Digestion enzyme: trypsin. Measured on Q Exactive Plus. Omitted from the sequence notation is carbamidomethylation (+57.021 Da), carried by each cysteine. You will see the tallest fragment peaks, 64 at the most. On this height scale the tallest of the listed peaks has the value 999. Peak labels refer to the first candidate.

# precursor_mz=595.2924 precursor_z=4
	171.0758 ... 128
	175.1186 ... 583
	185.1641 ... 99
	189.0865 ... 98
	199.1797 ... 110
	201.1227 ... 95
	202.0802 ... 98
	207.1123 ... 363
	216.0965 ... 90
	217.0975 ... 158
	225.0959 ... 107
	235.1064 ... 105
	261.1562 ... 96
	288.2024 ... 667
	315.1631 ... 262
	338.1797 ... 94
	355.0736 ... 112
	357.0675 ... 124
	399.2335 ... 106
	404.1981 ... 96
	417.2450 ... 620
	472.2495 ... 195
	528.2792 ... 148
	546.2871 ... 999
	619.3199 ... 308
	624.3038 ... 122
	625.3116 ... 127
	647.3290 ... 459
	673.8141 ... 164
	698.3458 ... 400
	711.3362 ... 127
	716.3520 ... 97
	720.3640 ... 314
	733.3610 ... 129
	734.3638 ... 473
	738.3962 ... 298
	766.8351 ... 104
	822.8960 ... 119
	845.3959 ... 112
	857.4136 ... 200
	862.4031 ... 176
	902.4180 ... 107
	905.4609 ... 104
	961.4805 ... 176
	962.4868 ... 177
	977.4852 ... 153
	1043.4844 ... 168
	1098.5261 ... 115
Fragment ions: 171.08 internal ST-H2O, 175.12 y_1, 189.09 internal ST, 216.10 internal QS, 288.20 y_2, 315.16 y_5-H2O++, 338.18 internal VHT, 399.23 y_3-H2O, 417.25 y_3, 528.28 y_4-H2O, 546.29 y_4, 647.33 y_5, 673.81 b_11++, 716.35 y_6-H2O, 733.36 b_6, 734.36 y_6, 822.90 b_14++, 845.40 y_7-NH3, 857.41 b_15-H2O++, 862.40 b_7, 902.42 y_8-NH3, 961.48 b_8, 962.49 b_8 isotope, 1098.53 b_9
Matches:
1) LGQYRN(deam)EVHTM(ox)LGQSTEEIR (prob. 0.55)
2) LGQ(deam)YRNEVHTM(ox)LGQSTEEIR (prob. 0.40)
Localization is not certain.